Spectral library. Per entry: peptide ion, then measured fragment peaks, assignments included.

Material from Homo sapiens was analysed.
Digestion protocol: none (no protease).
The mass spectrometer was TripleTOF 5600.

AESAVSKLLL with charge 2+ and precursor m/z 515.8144
(86.100 : 55)
(155.081 : 16)
(173.088 : 63)
(173.093 : 89) = a2
(173.100 : 37)
(201.083 : 62)
(201.089 : 100) = b2
(201.095 : 15)
(216.130 : 32)
(216.133 : 40)
(216.137 : 17)
(245.185 : 15) = y2
(245.197 : 16)
(257.197 : 21)
(263.191 : 17)
(263.201 : 21)
(270.103 : 19)
(270.113 : 14) = b3-18
(288.112 : 14)
(288.118 : 32) = b3
(311.207 : 18)
(317.148 : 19)
(341.144 : 26) = b4-18
(341.152 : 26)
(345.174 : 15) = SAVS internal
(442.298 : 20) = SKLL internal
(458.228 : 16) = b5
(513.390 : 14)
(568.355 : 19)
(573.371 : 16)
(573.387 : 34)
(573.394 : 46) = y5
(573.402 : 23)
(573.413 : 16)
(586.335 : 23)
(586.356 : 23)
(586.363 : 15)
(672.452 : 28)
(672.462 : 15) = y6
(672.469 : 34)
(672.475 : 22)
(699.424 : 31)
(699.434 : 22)
(699.441 : 22)
(699.451 : 18)
(768.410 : 16)
(768.425 : 23) = b8-18
(784.505 : 16)
(786.405 : 20)
(786.421 : 25)
(786.430 : 30) = b8
(786.445 : 52)
(786.458 : 30)
(812.529 : 24) = y8-18
(830.509 : 19)
(830.515 : 33)
(830.535 : 49) = y8
(830.549 : 53)
(830.573 : 15)
(899.505 : 16)
(899.519 : 16) = b9
(900.523 : 18) = b9 13C
(1012.597 : 23)
(1030.624 : 38) = precursor
Confidence in the match: 0.99